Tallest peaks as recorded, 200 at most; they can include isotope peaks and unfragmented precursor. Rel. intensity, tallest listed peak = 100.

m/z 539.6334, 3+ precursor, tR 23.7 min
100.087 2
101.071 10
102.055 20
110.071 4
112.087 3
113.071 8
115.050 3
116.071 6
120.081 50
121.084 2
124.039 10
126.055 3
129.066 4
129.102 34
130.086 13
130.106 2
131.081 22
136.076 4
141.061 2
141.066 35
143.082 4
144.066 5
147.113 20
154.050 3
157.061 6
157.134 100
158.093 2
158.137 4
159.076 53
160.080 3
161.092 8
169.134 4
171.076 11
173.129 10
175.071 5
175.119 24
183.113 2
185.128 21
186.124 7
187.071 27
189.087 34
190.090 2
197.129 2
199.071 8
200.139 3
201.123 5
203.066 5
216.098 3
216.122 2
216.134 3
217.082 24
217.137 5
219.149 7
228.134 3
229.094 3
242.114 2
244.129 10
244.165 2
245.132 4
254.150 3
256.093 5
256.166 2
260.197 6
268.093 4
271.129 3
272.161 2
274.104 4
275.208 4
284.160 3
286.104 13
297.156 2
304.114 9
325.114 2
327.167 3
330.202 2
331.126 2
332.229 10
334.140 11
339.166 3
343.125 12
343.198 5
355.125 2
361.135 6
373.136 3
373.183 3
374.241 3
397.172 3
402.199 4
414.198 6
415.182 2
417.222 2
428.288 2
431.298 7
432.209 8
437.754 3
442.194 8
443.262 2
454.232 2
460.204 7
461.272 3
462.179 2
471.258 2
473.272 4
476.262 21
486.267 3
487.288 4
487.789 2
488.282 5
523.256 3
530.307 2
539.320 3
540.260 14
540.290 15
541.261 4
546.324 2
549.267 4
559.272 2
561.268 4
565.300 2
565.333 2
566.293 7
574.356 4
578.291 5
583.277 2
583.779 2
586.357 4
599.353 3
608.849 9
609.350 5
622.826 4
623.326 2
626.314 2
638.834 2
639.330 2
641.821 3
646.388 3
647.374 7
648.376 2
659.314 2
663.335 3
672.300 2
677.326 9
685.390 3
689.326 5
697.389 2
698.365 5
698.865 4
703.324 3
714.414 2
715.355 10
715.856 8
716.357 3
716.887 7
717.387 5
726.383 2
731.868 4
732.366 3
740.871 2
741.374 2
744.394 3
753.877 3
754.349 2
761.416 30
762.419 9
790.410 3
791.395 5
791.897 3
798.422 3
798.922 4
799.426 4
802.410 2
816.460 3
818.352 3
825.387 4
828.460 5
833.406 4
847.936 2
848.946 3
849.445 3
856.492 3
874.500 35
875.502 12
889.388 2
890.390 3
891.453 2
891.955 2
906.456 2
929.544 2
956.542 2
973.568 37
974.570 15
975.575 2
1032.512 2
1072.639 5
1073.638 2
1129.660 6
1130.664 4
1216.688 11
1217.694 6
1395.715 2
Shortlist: {"AISESGVVINTN(deam)VGKK": 0.80, "AISESGVVIN(deam)TNVGKK": 0.15}
Too few site-determining ions to place the modification firmly.
From protein: Carboxylesterase 1C (Ces1c, P23953)
Observed mass: 1615.878 Da
Peak labels (top candidate):
| m/z | ion |
|---|---|
| 147.11 | y(1) +K |
| 275.21 | y(2) +K |
| 332.23 | y(3) +G |
| 431.30 | y(4) +V |
| 546.32 | y(5) +N(deam) |
| 647.37 | y(6) +T |
| 761.42 | y(7) +N |
| 874.50 | y(8) +I |
| 437.75 | y(8)^2 |
| 973.57 | y(9) +V |
| 487.29 | y(9)^2 |
| 1072.64 | y(10) +V |
| 1129.66 | y(11) +G |
| 565.33 | y(11)^2 |
| 1216.69 | y(12) +S |
| 608.85 | y(12)^2 |
| 716.89 | y(14)^2 +SE |
| 185.13 | b(2) +AI |
| 272.16 | b(3) +S |
| 129.10 | y(1)-H2O |
| 130.09 | y(1)-NH3 |
| 744.39 | y(7)-NH3 |
| 956.54 | y(9)-NH3 |
| 254.15 | b(3)-H2O |
| 626.31 | b(7)-H2O |
| 157.13 | a(2) |
| 244.17 | a(3) |
| 244.13 | internal SGV |
| 256.09 | internal ESG-H2O |
| 256.17 | internal GVV |
| 274.10 | internal ESG |
| 286.10 | internal SES-H2O |
| 304.11 | internal SES |
| 331.13 | internal NTN(deam) |
| 343.20 | internal SGVV |
| 361.14 | internal SESG |
| 102.06 | imm E |
| 130.11 | y(1)-H2O isotope |
| 158.14 | a(2) isotope |
| 245.13 | internal SGV isotope |
| 487.79 | y(9)^2 isotope |
| 609.35 | y(12)^2 isotope |
| 648.38 | y(6) isotope |
| 717.39 | y(14)^2 isotope |
| 762.42 | y(7) isotope |
| 875.50 | y(8) isotope |
| 974.57 | y(9) isotope |
| 975.58 | y(9) 2nd isotope |
| 1073.64 | y(10) isotope |
| 1130.66 | y(11) isotope |
| 1217.69 | y(12) isotope |

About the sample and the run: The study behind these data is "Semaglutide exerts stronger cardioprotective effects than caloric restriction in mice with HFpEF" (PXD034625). Taxonomy: Mus musculus. Conditions of this sample: material: blood plasma. Digest: trypsin. Spectra were acquired by HCD fragmentation.